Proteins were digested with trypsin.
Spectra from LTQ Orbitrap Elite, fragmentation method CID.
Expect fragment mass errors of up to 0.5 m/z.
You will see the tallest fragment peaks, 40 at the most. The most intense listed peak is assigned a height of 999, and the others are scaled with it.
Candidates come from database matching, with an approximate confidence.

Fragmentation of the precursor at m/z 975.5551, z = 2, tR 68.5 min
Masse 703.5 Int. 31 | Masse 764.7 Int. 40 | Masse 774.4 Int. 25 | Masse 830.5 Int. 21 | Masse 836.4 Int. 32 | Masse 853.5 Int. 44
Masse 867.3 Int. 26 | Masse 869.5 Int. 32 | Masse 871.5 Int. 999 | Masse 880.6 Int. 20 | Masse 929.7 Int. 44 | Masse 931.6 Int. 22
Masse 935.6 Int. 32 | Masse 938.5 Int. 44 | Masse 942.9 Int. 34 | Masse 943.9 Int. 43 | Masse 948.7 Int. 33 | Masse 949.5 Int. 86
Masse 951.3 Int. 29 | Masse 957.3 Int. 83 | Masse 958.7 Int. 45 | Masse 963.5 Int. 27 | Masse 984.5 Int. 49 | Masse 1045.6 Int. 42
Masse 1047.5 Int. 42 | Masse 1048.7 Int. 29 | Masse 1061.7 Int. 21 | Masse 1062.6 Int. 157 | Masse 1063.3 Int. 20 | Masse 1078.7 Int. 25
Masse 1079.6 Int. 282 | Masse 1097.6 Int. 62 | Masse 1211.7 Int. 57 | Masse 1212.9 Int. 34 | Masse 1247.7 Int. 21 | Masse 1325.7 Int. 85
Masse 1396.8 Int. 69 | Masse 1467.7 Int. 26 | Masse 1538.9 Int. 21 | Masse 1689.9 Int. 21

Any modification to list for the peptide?
No, none.

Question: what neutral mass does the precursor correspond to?
Evaluating 2 × (m/z − 1.00728) gives 1949.096 Da.

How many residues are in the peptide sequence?
Residue count: 20.

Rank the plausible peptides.
VIAQAAANNLIPASLELGGK, almost certain

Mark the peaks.
ion	m/z
y7	703.5
y8	774.4
b9-NH3	836.4
y18^2+	869.5
y9	871.5
a10	938.5
b10-NH3	949.5
y10	984.5
b11-H2O	1061.7
b11-NH3	1062.6
b11	1079.6
y11	1097.6
y12	1211.7
b13	1247.7
y13	1325.7
y14	1396.8
y15	1467.7
y16	1538.9
b17	1689.9

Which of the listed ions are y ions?
y7, y8, y9, y10, y11, y12, y13, y14, y15, y16 and y18.

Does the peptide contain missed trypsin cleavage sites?
Zero.

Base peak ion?
Ion: y9. m/z: 871.5. Corresponds to the last 9 residues (PASLELGGK), charge 1+.

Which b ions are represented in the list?
b11, b13 and b17.